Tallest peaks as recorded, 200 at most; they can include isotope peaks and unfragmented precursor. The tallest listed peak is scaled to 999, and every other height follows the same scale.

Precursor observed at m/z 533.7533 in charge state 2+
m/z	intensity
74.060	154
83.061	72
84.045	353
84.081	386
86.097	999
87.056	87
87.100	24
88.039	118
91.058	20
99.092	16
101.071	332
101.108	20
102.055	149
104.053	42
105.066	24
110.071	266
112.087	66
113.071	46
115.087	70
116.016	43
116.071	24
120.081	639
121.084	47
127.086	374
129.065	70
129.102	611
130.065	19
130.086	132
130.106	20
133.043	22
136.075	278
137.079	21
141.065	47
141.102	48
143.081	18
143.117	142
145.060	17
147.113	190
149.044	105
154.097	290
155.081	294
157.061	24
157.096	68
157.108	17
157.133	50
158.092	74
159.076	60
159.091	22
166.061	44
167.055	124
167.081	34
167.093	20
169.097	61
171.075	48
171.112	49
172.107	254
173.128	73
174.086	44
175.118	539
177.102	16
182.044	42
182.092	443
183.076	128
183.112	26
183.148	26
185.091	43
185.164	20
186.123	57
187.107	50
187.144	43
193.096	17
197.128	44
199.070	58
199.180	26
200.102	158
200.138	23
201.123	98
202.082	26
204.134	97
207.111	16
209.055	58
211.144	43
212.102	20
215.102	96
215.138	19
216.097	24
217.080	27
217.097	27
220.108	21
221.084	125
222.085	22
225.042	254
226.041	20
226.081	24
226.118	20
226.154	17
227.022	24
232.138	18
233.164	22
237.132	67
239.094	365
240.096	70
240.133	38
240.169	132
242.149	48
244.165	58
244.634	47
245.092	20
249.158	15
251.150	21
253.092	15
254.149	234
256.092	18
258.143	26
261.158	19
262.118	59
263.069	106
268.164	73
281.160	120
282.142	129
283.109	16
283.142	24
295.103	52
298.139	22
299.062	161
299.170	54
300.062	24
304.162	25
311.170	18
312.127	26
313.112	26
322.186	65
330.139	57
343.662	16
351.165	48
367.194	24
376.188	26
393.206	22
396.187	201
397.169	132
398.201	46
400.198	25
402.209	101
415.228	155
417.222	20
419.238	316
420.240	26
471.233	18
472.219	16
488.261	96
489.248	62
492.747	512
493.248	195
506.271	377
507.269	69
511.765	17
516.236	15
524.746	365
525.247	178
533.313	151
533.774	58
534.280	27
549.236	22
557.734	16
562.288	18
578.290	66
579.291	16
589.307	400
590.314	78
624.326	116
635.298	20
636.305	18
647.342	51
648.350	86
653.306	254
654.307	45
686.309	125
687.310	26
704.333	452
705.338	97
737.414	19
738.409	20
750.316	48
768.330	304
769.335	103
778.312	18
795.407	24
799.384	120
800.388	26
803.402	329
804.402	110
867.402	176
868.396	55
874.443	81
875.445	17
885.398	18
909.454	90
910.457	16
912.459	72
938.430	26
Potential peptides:
  QAVDM[Oxidation]SPFR, 99%
Mods: oxidation on M5
Calculated mass: 1065.4913 Da
Precursor error: +0.7 ppm
Explained intensity: 41%
Bond coverage: 8 of 8
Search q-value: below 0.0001
Protein match: Small ribosomal subunit protein uS7 domain-containing protein (PHATRDRAFT_29097, B7G544)
Observed mass: 1065.492 Da
Order taken from the database: none
Peaks accounted for: y1 +R 175.118 | y2 +F 322.186 | y3 +P 419.238 | y4 +S 506.271 | y5 +M[Oxidation] 653.306 | y6 +D 768.330 | y7 +V 867.402 | y8 +A 938.430 | b2 +QA 200.102 | b3 +V 299.170 | y1-H2O 157.108 | y1-NH3 158.092 | y3-NH3 402.209 | y4-H2O 488.261 | y4-NH3 489.248 | y4-H2O++ 244.634 | y5-CH4SO 589.307 | y5-H2O 635.298 | y6-CH4SO 704.333 | y6-H2O 750.316 | y7-CH4SO 803.402 | y8-CH4SO 874.443 | b2-H2O 182.092 | b2-NH3 183.076 | b3-H2O 281.160 | b3-NH3 282.142 | b4-H2O 396.187 | b4-NH3 397.169 | a1 101.071 | a2 172.107 | prec-H2O++ 524.746 | immonium Q-NH3 84.045 | immonium D 88.039 | immonium M 104.053 | immonium R-NH3 112.087 | immonium F 120.081 | immonium F M+1 121.084 | y3 M+1 420.240 | y4 M+1 507.269 | prec-H2O++ M+1 525.247 | y5-CH4SO M+1 590.314 | y5 M+1 654.307 | y6-CH4SO M+1 705.338 | y6 M+1 769.335 | y7-CH4SO M+1 804.402 | y8-CH4SO M+1 875.445

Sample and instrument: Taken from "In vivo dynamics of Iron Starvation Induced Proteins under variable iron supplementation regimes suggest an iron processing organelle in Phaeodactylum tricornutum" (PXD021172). Taxonomy: Phaeodactylum tricornutum. Conditions of this sample: material: cells. Cleavage enzyme: trypsin. Mass spectrometer used: Q Exactive Plus.